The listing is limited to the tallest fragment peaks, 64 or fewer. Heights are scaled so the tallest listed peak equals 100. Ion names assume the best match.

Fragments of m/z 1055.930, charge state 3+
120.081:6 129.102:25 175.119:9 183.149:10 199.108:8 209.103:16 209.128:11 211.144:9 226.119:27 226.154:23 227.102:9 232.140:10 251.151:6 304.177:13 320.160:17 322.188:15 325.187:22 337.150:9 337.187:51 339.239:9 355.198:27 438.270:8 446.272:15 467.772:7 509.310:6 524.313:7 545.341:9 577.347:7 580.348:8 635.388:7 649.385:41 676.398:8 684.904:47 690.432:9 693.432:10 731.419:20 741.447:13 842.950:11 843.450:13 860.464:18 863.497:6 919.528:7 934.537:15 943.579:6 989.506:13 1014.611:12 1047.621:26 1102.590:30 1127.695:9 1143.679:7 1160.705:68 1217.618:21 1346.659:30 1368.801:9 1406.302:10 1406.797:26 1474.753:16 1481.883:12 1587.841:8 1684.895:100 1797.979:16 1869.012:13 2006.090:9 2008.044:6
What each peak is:
y1	175.119
int. LP-CO	183.149
int. PE-CO	199.108
int. HA	209.103
b2-NH3	209.128
int. LP	211.144
int. PQ	226.119
b2	226.154
int. PE	227.102
y2	232.140
int. LH	251.151
int. LHA	322.188
int. PQV	325.187
b3-H2O	337.187
int. PLK	339.239
b3	355.198
int. PQVL	438.270
y4	446.272
b9^2+	467.772
int. PQVLA	509.310
b10^2+	524.313
y5	545.341
int. PQVLAA	580.348
b12^2+	649.385
b13^2+	684.904
y6	731.419
b14^2+	741.447
y14^2+	842.950
y14^2+ iso1	843.450
y7	860.464
b8	863.497
b9	934.537
y8	989.506
b10	1047.621
y9	1102.590
b11-NH3	1143.679
b11	1160.705
y10	1217.618
y11	1346.659
b13	1368.801
y25^2+	1406.302
y25^2+ iso1	1406.797
y12	1474.753
b14	1481.883
y13	1587.841
y14	1684.895
y15	1797.979
y16	1869.012
y17	2006.090
Match: KPEPQVLAALLHALPLKEDLEEWVTIGR, confident
PTMs: none | Share of listed intensity explained: 86% | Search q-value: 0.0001 | Protein match: Importin-4 (IPO4, Q8TEX9) | Position in protein: 976-1003 | Species: Homo sapiens | Observed mass: 3164.768 Da | Stretches of unproven order: K1-P2, P4-A8, T25-I26

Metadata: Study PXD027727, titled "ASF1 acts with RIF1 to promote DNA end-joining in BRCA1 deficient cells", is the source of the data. Sample from Homo sapiens. The digest was prepared with trypsin. Instrument: Q Exactive HF, HCD.